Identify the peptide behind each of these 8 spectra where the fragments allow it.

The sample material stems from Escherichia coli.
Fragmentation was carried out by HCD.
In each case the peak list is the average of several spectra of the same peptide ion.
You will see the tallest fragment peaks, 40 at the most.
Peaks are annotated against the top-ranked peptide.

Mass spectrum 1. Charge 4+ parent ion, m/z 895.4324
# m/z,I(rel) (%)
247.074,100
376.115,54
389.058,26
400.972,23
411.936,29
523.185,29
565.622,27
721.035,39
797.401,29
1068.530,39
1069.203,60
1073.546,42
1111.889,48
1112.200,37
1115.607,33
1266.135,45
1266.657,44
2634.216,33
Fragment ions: 247.074: b2 | 376.115: b3 | 523.185: b4 | 721.035: y21³⁺ | 1068.530: y30³⁺
Peptide candidates: {"DMEFVQYHPTGLPGSGILM(ox)TEGC(cam)RGEGGILVNK": "about even"}

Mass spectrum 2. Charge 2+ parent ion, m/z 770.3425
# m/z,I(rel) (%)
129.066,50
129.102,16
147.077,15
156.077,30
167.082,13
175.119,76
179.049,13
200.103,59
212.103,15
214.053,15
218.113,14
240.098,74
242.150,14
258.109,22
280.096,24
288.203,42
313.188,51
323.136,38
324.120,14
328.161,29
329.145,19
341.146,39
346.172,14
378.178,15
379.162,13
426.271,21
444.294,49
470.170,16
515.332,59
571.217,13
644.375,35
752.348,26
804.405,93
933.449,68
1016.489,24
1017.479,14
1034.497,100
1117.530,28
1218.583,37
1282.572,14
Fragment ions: 129.066: int. AG | 175.119: y1 | 240.098: b2-H2O | 258.109: b2 | 288.203: y2 | 341.146: b3-H2O | 444.294: y4 | 515.332: y5 | 644.375: y6 | 804.405: y7 | 933.449: y8 | 1016.489: y9-H2O | 1017.479: y9-NH3 | 1034.497: y9 | 1117.530: y10-CH4SO | 1218.583: y11-CH4SO | 1282.572: y11
Peptide candidates: {"EQTM(ox)TEC(cam)EAGVLR": "almost certain"}
Backbone bonds with an ion: 9 of 12; Order taken from the database: E1-Q2, T3-M4, G10-V11

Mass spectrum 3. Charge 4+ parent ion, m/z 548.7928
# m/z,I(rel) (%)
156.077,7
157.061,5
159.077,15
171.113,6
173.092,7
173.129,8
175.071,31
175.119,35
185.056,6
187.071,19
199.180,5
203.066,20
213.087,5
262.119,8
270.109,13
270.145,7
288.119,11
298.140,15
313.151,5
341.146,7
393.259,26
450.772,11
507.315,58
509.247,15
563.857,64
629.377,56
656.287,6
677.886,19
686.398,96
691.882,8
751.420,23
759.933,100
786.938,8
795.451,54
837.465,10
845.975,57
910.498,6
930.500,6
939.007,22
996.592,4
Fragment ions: 159.077: int. GE-CO | 171.113: int. LG | 173.092: int. TA | 175.071: a2 | 175.119: y1 | 185.056: b2-H2O | 187.071: int. GE | 203.066: b2 | 262.119: int. FN | 270.109: int. GET-H2O | 288.119: int. GET | 298.140: b3-H2O | 393.259: y6²⁺ | 450.772: y7²⁺ | 507.315: y8²⁺ | 563.857: y9²⁺ | 629.377: y10²⁺ | 656.287: b7-H2O | 677.886: y11-NH3²⁺ | 686.398: y11²⁺ | 751.420: y12-NH3²⁺ | 759.933: y12²⁺ | 786.938: y13-NH3²⁺ | 795.451: y13²⁺ | 837.465: y14-NH3²⁺ | 845.975: y14²⁺ | 910.498: y15²⁺ | 930.500: y16-NH3²⁺ | 939.007: y16²⁺ | 996.592: y8-NH3
Peptide candidates: {"DSLGETAFNMLLDRIVNKR": "almost certain"}
Backbone bonds with an ion: 13 of 18; Order taken from the database: D1-S2, R14-K18

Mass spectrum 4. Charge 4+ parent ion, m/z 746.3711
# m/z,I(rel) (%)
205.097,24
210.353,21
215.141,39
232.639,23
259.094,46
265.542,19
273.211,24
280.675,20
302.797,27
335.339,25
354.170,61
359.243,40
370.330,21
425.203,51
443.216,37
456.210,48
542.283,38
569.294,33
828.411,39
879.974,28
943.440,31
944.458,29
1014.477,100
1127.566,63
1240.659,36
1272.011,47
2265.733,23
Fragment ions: 205.097: int. FG | 259.094: b2 | 354.170: b3-H2O | 359.243: y3 | 425.203: b4-H2O | 443.216: b4 | 456.210: int. PTGAE | 542.283: b5 | 569.294: int. PTGAEL | 828.411: y7 | 943.440: y8 | 944.458: y8+i | 1014.477: y9 | 1127.566: y10 | 1240.659: y11
Peptide candidates: {"EELAVINDQFGAPTGAELLADC(cam)TAHAIR": "highly likely"}
Backbone bonds with an ion: 9 of 27; Order taken from the database: L3-A4, I6-E17, C22-H25, A26-R28

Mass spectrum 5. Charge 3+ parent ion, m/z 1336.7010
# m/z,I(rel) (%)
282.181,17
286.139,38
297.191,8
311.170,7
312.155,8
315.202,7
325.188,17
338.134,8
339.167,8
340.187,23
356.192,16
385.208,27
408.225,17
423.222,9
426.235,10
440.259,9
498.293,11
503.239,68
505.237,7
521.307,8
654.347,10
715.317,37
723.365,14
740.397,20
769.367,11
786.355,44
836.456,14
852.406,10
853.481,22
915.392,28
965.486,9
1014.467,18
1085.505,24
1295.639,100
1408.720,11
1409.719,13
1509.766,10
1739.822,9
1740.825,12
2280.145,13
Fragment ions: 282.181: int. PIA | 286.139: b3 | 325.188: int. PVGA | 340.187: int. PEI | 385.208: b4 | 426.235: int. PVGAT | 498.293: b5 | 503.239: y4 | 715.317: y6 | 723.365: b7-H2O | 786.355: y7 | 836.456: b8-H2O | 915.392: y8 | 1014.467: y9 | 1085.505: y10 | 1295.639: y12 | 1408.720: y13 | 1409.719: y13+i | 1509.766: y14 | 1739.822: y16 | 1740.825: y16+i
Peptide candidates: {"DVAVLN(deam)QLPLVEPEIVPVGATIDDTLPIAVEAPDAC(cam)PR": "highly likely"}
Backbone bonds with an ion: 13 of 37; Order taken from the database: D1-A3, N6-I22, P27-I28, P33-D34, A35-R38

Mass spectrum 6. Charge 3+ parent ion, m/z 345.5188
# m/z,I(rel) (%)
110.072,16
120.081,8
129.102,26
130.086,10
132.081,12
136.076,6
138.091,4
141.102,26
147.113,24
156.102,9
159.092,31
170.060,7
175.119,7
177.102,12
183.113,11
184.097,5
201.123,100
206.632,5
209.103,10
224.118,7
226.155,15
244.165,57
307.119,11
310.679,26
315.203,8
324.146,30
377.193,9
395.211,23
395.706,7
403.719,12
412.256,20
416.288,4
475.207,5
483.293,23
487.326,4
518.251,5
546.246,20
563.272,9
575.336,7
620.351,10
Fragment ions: 110.072: imm. H | 129.102: y1-H2O | 130.086: y1-NH3 | 147.113: y1 | 159.092: imm. W | 201.123: a2 | 206.632: y4²⁺ | 209.103: int. HA | 226.155: y2-H2O | 244.165: y2 | 310.679: y6²⁺ | 315.203: y3 | 324.146: int. WH | 377.193: int. HAPA | 403.719: y7²⁺ | 412.256: y4 | 483.293: y5 | 620.351: y6
Peptide candidates: {"DLWHAPAPK": "almost certain"}
Backbone bonds with an ion: 7 of 8; Order taken from the database: D1-L2

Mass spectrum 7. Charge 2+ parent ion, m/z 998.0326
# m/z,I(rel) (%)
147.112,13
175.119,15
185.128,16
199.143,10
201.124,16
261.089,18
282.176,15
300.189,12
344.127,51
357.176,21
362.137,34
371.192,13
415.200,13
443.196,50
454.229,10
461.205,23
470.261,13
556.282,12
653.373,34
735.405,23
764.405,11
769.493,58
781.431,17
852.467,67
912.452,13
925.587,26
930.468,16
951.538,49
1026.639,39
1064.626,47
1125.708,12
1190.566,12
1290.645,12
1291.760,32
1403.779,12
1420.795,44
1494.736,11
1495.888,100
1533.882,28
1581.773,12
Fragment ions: 147.112: y1 | 201.124: int. TV | 261.089: b2 | 344.127: b3-H2O | 362.137: b3 | 443.196: b4-H2O | 461.205: b4 | 556.282: b5-H2O | 653.373: y5 | 764.405: y6-NH3 | 781.431: y6 | 852.467: y7 | 951.538: y8 | 1064.626: y9
Peptide candidates: {"EMTVIEN(deam)LLVAQHQQLK": "almost certain"}
Backbone bonds with an ion: 9 of 16; Order taken from the database: E1-M2, I5-L8, H13-L16

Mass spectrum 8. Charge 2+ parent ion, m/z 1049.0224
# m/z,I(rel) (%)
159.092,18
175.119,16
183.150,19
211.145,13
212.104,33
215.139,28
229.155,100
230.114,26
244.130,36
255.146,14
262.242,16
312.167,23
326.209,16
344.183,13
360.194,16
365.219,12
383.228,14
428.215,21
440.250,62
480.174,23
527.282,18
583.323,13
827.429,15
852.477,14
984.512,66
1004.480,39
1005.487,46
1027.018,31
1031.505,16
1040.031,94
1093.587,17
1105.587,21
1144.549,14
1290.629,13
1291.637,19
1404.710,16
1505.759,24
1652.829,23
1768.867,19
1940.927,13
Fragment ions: 159.092: imm. W | 175.119: y1 | 255.146: y2-NH3 | 312.167: y3-NH3 | 428.215: b4 | 984.512: y16²⁺ | 1005.487: y8 | 1040.031: p-H2O²⁺ | 1144.549: y9-NH3 | 1291.637: y10-NH3 | 1404.710: y11-NH3 | 1505.759: y12-NH3 | 1652.829: y13-NH3 | 1768.867: b14
Peptide candidates: {"EGLQFTLFRPFN(deam)WMGPR": "highly likely"}
Backbone bonds with an ion: 5 of 16; Order taken from the database: G2-Q4, F5-R9, P10-M14, G15-P16